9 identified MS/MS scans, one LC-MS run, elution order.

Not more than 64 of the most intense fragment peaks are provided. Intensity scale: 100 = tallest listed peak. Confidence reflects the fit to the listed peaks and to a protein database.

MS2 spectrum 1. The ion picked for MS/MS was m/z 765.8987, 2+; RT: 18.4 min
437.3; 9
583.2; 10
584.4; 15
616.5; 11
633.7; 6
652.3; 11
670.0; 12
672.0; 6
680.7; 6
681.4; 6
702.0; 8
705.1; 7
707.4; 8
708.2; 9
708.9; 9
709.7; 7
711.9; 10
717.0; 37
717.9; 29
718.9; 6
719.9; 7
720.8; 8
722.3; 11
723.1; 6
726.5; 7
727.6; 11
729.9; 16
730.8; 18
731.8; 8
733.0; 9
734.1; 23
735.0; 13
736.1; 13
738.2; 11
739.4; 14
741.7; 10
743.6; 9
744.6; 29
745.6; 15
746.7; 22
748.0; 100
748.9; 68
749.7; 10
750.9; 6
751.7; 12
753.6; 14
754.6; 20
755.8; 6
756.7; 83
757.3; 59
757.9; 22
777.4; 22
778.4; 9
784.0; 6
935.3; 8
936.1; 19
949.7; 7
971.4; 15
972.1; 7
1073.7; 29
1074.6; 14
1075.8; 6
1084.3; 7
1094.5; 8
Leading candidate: VAEASPAKPAGDVYR (confidence 90%)
Precursor mass error: -0.6 ppm | Taxon: Chlamydomonas reinhardtii | Stretches of unproven order: V1-E3, A4-S5, P6-K8, P9-D12, V13-R15
Peak identities: 437.3 -> y3; 616.5 -> y12++; 726.5 -> a8; 754.6 -> b8; 755.8 -> b8 13C; 756.7 -> parent-H2O++; 777.4 -> y7; 778.4 -> y7 13C; 1073.7 -> y10; 1074.6 -> y10 13C; 1094.5 -> b12

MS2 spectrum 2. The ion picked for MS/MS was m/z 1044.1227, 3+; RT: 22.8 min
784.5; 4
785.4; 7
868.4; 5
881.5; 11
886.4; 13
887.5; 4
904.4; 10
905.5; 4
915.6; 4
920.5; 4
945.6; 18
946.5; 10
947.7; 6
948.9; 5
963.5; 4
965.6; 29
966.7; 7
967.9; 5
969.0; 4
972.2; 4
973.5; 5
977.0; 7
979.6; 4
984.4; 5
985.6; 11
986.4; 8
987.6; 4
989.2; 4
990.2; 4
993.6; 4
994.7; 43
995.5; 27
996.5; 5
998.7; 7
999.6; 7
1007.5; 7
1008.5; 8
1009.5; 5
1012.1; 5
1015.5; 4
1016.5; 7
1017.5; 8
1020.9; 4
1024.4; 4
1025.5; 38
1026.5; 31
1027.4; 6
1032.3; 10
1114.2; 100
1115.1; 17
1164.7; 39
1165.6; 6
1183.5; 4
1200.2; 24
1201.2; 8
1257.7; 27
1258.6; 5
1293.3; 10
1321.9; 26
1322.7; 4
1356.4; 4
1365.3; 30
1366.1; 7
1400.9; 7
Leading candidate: SAATASGADATPAEPAPAAEDGEGDGEGEEGSKK (confidence 90%)
Precursor mass error: -1.0 ppm | Taxon: Chlamydomonas reinhardtii | Stretches of unproven order: S1-A5, P12-E14, P15-D25, G26-K34
Peak identities: 785.4 -> b10-H2O; 881.5 -> y18++ or y28+++; 886.4 -> b11-H2O; 887.5 -> b11-H2O 13C; 904.4 -> b11; 905.5 -> b11 13C; 920.5 -> y9; 965.6 -> y20++; 1017.5 -> y10-H2O; 1114.2 -> y23++; 1164.7 -> y24++; 1183.5 -> b14-H2O; 1200.2 -> y25++; 1257.7 -> y26++; 1293.3 -> y27++; 1321.9 -> y28++; 1365.3 -> y29++

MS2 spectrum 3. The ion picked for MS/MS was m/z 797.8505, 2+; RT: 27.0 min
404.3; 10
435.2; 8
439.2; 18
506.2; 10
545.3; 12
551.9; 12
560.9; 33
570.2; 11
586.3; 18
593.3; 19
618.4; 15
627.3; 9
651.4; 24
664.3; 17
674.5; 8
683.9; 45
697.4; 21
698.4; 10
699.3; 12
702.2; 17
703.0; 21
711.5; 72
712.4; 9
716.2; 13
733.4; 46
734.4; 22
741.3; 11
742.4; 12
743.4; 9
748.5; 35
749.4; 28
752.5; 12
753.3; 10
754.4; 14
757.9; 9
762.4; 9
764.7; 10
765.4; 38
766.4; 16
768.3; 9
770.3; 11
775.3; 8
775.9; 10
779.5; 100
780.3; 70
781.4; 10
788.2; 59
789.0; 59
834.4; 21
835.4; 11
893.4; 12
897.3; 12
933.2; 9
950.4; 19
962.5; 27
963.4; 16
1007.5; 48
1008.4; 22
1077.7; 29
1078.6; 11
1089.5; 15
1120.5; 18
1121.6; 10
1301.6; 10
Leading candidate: EVGGGGMGGGATASAMER (confidence 99%)
Precursor mass error: -0.7 ppm | Taxon: Chlamydomonas reinhardtii | Stretches of unproven order: G3-M7, G10-A11, M16-R18
Peak identities: 435.2 -> y3; 439.2 -> b6-H2O; 506.2 -> y4; 570.2 -> b7-H2O; 593.3 -> y5; 627.3 -> b8-H2O; 664.3 -> y6; 683.9 -> y16++; 702.2 -> b9; 733.4 -> y17++; 741.3 -> b10-H2O; 765.4 -> y7; 766.4 -> y7 13C; 789.0 -> parent-H2O++; 893.4 -> y9; 950.4 -> y10; 1007.5 -> y11; 1008.4 -> y11 13C; 1089.5 -> b14; 1120.5 -> y12-H2O; 1121.6 -> y12-H2O 13C

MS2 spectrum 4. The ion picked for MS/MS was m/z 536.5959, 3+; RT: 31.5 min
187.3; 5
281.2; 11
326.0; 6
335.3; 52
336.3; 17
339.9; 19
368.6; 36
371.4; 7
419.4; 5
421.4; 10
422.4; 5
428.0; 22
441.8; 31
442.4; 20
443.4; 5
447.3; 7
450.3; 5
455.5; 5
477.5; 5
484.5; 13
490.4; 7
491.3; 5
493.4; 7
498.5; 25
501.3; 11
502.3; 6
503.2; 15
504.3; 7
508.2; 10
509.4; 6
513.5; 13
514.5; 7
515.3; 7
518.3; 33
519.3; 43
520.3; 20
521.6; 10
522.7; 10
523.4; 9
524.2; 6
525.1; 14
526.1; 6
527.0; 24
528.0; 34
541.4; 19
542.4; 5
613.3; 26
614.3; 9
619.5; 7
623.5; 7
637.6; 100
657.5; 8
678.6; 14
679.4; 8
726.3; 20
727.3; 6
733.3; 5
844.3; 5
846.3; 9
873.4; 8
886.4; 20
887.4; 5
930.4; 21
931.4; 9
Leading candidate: RVDAVHGFIYDC[Carbamidomethyl]R (confidence 99%)
Precursor mass error: -1.0 ppm | Taxon: Chlamydomonas reinhardtii | Stretches of unproven order: R1-D3, A4-V5, C12-R13
Peak identities: 335.3 -> y2; 339.9 -> b6++; 368.6 -> b7++; 371.4 -> b3; 441.8 -> b8++; 450.3 -> y3; 498.5 -> b9++; 523.4 -> b5-H2O; 541.4 -> b5; 542.4 -> b5 13C; 613.3 -> y4; 614.3 -> y4 13C; 619.5 -> y10++; 637.6 -> b11++; 678.6 -> b6; 726.3 -> y5; 727.3 -> y5 13C; 873.4 -> y6; 930.4 -> y7; 931.4 -> y7 13C

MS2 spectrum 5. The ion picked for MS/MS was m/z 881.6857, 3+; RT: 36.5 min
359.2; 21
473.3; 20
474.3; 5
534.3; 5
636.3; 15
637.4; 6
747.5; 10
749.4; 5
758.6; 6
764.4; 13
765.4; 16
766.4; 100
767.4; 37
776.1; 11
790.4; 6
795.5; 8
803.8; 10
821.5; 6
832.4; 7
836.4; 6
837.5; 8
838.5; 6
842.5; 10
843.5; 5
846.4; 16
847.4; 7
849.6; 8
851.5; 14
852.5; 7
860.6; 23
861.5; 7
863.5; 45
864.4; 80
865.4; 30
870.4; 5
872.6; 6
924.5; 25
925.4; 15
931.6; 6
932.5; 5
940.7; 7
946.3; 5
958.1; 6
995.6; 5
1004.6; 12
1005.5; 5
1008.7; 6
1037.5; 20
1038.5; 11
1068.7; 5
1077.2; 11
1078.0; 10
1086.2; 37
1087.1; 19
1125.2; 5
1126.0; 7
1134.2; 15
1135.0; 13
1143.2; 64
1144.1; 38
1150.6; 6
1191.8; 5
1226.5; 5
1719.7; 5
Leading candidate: HDC[Carbamidomethyl]QSTGC[Carbamidomethyl]GDTNC[Carbamidomethyl]ILC[Carbamidomethyl]QYNPSR (confidence 99%)
Precursor mass error: -0.5 ppm | Taxon: Chlamydomonas reinhardtii | Stretches of unproven order: H1-S5, G7-C8, G9-C13, P20-R22
Peak identities: 359.2 -> y3; 473.3 -> y4; 474.3 -> y4 13C; 636.3 -> y5; 637.4 -> y5 13C; 747.5 -> b13++; 764.4 -> y6; 803.8 -> b14++; 849.6 -> y14++; 851.5 -> b15-H2O++; 860.6 -> b15++; 924.5 -> y7; 925.4 -> y7 13C; 940.7 -> b16++; 946.3 -> b8; 958.1 -> y16++; 1004.6 -> b17++; 1008.7 -> y17++; 1037.5 -> y8; 1038.5 -> y8 13C; 1077.2 -> b18-H2O++; 1086.2 -> b18++; 1134.2 -> b19-H2O++; 1143.2 -> b19++; 1150.6 -> y9; 1719.7 -> b15

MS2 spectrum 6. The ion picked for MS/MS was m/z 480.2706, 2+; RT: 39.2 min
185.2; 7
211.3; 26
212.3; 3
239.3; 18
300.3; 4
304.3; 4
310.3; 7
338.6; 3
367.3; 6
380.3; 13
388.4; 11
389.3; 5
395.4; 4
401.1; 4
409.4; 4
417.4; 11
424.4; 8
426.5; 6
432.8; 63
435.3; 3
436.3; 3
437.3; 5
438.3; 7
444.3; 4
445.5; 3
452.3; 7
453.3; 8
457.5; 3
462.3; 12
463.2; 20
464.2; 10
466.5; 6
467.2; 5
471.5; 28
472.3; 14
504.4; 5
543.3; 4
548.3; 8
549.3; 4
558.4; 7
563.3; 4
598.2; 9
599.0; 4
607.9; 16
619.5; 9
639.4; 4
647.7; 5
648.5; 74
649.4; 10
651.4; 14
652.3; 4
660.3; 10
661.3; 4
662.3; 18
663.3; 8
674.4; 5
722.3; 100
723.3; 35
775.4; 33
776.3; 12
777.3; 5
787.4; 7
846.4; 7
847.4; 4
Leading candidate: IALNMIER (confidence 90%)
Precursor mass error: -0.4 ppm | Taxon: Chlamydomonas reinhardtii | Stretches of unproven order: E7-R8
Peak identities: 185.2 -> b2; 304.3 -> y2; 388.4 -> y6++; 395.4 -> b4-NH3; 417.4 -> y3; 471.5 -> parent-H2O++; 543.3 -> b5; 548.3 -> y4; 549.3 -> y4 13C; 639.4 -> b6-NH3; 662.3 -> y5; 663.3 -> y5 13C; 775.4 -> y6; 776.3 -> y6 13C; 846.4 -> y7; 847.4 -> y7 13C

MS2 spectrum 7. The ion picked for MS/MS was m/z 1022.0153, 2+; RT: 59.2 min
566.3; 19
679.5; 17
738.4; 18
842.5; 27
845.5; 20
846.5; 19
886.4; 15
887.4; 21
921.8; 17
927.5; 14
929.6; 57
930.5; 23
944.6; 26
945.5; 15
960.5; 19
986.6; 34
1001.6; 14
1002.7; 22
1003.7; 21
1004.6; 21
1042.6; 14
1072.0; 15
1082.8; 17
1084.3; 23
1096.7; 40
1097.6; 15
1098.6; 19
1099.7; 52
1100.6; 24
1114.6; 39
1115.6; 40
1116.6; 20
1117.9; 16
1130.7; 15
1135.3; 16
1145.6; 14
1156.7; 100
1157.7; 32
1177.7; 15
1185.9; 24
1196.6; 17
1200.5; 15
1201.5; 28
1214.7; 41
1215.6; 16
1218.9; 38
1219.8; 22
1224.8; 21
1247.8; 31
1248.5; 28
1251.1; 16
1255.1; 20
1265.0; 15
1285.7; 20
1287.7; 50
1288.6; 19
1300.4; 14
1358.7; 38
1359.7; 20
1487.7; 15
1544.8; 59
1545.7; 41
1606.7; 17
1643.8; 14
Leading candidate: SLAGAVGEAMGGLSYLEYVR (confidence 99%)
Precursor mass error: +0.9 ppm | Taxon: Chlamydomonas reinhardtii | Stretches of unproven order: S1-A5, Y18-R20
Peak identities: 566.3 -> y4; 679.5 -> y5; 738.4 -> b9-H2O; 842.5 -> y6; 887.4 -> b10; 929.6 -> y7; 930.5 -> y7 13C; 944.6 -> b11; 945.5 -> b11 13C; 1001.6 -> b12; 1042.6 -> y8; 1096.7 -> b13-H2O; 1097.6 -> b13-H2O 13C; 1099.7 -> y9; 1100.6 -> y9 13C; 1114.6 -> b13; 1156.7 -> y10; 1157.7 -> y10 13C; 1287.7 -> y11; 1288.6 -> y11 13C; 1358.7 -> y12; 1359.7 -> y12 13C; 1487.7 -> y13; 1544.8 -> y14; 1545.7 -> y14 13C; 1606.7 -> b17; 1643.8 -> y15

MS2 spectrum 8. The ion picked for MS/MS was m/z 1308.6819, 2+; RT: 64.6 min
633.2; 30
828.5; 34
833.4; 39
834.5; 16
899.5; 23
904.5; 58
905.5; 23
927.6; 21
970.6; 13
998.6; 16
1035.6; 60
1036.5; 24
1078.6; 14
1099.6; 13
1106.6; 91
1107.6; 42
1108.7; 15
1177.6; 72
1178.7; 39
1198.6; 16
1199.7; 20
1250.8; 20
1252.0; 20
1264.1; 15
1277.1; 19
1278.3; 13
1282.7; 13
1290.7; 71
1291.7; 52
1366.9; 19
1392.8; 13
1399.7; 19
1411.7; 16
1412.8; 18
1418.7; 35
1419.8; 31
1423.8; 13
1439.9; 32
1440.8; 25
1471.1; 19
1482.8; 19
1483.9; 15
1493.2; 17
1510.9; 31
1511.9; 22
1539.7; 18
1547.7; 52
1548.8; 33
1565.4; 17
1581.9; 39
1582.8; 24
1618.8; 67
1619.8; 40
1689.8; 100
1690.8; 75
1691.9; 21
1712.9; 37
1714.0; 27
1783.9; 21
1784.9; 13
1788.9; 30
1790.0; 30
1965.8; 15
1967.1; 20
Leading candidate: VPEELFLVAAEQLAAMATVEELSR (confidence 99%)
Precursor mass error: -0.9 ppm | Taxon: Chlamydomonas reinhardtii | Stretches of unproven order: V1-L7, T18-V19, E20-R24
Peak identities: 633.2 -> y5; 828.5 -> b7; 833.4 -> y7; 834.5 -> y7 13C; 899.5 -> a8; 904.5 -> y8; 905.5 -> y8 13C; 927.6 -> b8; 970.6 -> a9; 998.6 -> b9; 1035.6 -> y9; 1036.5 -> y9 13C; 1106.6 -> y10; 1107.6 -> y10 13C; 1177.6 -> y11; 1178.7 -> y11 13C; 1198.6 -> b11; 1290.7 -> y12; 1291.7 -> y12 13C; 1418.7 -> y13; 1419.8 -> y13 13C; 1439.9 -> b13; 1440.8 -> b13 13C; 1482.8 -> a14; 1510.9 -> b14; 1511.9 -> b14 13C; 1547.7 -> y14; 1548.8 -> y14 13C; 1581.9 -> b15; 1582.8 -> b15 13C; 1618.8 -> y15; 1619.8 -> y15 13C; 1689.8 -> y16; 1690.8 -> y16 13C; 1712.9 -> b16; 1714.0 -> b16 13C; 1783.9 -> b17; 1784.9 -> b17 13C; 1788.9 -> y17; 1790.0 -> y17 13C; 1967.1 -> b19-NH3

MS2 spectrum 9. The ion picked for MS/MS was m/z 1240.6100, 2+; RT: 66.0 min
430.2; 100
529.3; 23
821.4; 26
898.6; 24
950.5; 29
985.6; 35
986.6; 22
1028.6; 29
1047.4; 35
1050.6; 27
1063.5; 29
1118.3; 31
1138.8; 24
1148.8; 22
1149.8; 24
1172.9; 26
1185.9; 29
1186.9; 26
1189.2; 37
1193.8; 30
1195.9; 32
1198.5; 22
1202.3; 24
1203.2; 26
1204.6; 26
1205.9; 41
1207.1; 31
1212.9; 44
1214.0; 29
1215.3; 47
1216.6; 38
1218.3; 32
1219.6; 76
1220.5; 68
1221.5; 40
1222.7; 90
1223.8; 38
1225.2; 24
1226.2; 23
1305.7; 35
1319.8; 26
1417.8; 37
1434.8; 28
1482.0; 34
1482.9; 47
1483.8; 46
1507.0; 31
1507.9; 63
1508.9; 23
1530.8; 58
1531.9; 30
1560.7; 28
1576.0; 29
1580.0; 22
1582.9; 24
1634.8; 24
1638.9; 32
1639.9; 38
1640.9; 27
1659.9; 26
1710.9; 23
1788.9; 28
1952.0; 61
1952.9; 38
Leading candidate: [Acetyl]-AEGSLAGFASLEELLEEYVPADK (confidence 90%)
Precursor mass error: +1.9 ppm | Taxon: Chlamydomonas reinhardtii | Stretches of unproven order: A1-A9, S10-L11, E13-L14, P20-K23
Peak identities: 430.2 -> y4; 529.3 -> y5; 821.4 -> y7; 950.5 -> y8; 1028.6 -> b11-H2O; 1063.5 -> y9; 1305.7 -> y11; 1417.8 -> b14; 1434.8 -> y12; 1530.8 -> b15; 1531.9 -> b15 13C; 1634.8 -> y14; 1659.9 -> b16; 1788.9 -> b17; 1952.0 -> b18; 1952.9 -> b18 13C

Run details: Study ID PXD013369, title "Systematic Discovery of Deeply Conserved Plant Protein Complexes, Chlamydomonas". This sample is of Chlamydomonas reinhardtii origin. The sample: run type: fraction series; material: whole cells; fraction: 50. Digestion: trypsin. Fragmentation method: CID. Fragment tolerance: 0.5 m/z.